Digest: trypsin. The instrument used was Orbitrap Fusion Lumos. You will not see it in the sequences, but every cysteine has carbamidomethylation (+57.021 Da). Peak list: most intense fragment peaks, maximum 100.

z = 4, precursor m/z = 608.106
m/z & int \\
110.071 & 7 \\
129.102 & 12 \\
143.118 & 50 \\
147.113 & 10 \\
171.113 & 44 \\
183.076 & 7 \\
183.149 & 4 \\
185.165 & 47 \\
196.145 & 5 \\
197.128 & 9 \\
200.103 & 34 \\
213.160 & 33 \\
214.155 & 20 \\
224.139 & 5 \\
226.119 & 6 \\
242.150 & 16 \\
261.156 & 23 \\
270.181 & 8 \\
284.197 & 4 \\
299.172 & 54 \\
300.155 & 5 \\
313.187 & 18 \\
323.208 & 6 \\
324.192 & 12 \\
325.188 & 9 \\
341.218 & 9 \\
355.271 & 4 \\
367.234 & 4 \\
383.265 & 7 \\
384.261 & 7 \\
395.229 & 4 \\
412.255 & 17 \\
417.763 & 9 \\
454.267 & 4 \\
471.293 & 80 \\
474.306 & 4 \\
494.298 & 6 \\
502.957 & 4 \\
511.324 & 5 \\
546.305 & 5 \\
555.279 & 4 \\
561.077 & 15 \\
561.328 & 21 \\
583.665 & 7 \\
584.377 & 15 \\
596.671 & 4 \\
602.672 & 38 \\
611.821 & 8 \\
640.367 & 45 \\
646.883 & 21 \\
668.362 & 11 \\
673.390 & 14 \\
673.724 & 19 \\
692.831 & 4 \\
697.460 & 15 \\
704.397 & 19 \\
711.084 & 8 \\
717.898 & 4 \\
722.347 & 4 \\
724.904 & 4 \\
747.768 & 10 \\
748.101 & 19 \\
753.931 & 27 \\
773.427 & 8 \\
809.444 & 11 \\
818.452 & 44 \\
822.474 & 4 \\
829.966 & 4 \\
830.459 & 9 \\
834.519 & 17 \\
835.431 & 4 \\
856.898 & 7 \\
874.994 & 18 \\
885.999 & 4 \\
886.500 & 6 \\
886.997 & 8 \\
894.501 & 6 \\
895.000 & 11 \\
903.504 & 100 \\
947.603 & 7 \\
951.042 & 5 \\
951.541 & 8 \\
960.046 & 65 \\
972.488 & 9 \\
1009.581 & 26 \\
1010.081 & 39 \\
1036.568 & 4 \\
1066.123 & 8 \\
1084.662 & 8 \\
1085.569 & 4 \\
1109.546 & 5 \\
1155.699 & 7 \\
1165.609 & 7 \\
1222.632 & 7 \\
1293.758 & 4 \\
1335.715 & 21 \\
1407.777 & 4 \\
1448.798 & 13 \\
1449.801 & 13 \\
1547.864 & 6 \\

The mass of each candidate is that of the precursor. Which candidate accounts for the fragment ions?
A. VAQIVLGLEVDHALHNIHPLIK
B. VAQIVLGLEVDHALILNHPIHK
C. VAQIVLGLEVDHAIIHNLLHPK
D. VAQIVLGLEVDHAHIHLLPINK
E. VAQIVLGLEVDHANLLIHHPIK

Option D.

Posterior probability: 0.99
Fragment matches: [(110.071, "immonium H"), (129.102, "y1-18"), (143.118, "a2"), (147.113, "y1"), (171.113, "b2"), (185.165, "internal-IV-28"), (200.103, "internal-AQ"), (213.160, "internal-IV"), (214.155, "internal-QI-28"), (242.150, "internal-QI"), (261.156, "y2"), (270.181, "internal-VLG"), (284.197, "internal-LGL"), (299.172, "b3"), (300.155, "internal-GLE"), (313.187, "internal-AQI"), (325.188, "internal-PIN"), (341.218, "internal-QIV"), (383.265, "internal-IVLG"), (384.261, "a4"), (395.229, "b4-17"), (412.255, "b4"), (417.763, "y7^2"), (454.267, "y4-17"), (471.293, "y4"), (474.306, "y8^2"), (494.298, "b5-17"), (502.957, "y13^3"), (511.324, "b5"), (583.665, "y15^3"), (584.377, "y5"), (602.672, "y16^3"), (640.367, "y17^3"), (646.883, "y11^2"), (697.460, "y6"), (704.397, "y12^2"), (711.084, "y19^3"), (753.931, "y13^2"), (809.444, "y14-18^2"), (818.452, "y14^2"), (834.519, "y7"), (874.994, "y15^2"), (894.501, "y16-18^2"), (895.000, "y16-17^2"), (903.504, "y16^2"), (947.603, "y8"), (951.042, "y17-18^2"), (951.541, "y17-17^2"), (960.046, "y17^2"), (1009.581, "y18^2"), (1010.081, "y18^2 13C"), (1066.123, "y19^2"), (1084.662, "y9"), (1155.699, "y10"), (1407.777, "y12")]